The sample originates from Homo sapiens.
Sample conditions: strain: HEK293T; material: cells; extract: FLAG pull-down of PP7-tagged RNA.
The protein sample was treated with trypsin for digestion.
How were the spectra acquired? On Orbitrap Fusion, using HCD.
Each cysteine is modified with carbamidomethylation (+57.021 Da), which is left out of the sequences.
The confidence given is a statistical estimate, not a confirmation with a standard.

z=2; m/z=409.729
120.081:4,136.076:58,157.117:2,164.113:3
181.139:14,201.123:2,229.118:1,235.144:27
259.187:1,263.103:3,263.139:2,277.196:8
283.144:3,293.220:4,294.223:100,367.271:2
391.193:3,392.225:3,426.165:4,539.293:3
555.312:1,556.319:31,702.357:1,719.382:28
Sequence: VYQVSSK(+8.01)
P(correct): 95%
Formula: C30[13C]6H59N7[15N]2O12 | Intensity explained: 49% | Bonds covered: 3 of 6 | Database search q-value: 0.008 | Source protein: Formin-2 (FMN2, Q9NZ56) | Species: Homo sapiens | Order taken from the database: V4-K7
Interpreted peaks:
136.076 → imm(Y)
235.144 → a(2)+
263.139 → b(2)+
391.193 → b(3)+
539.293 → y(5)-NH3+
556.319 → y(5)+
702.357 → y(6)-NH3+
719.382 → y(6)+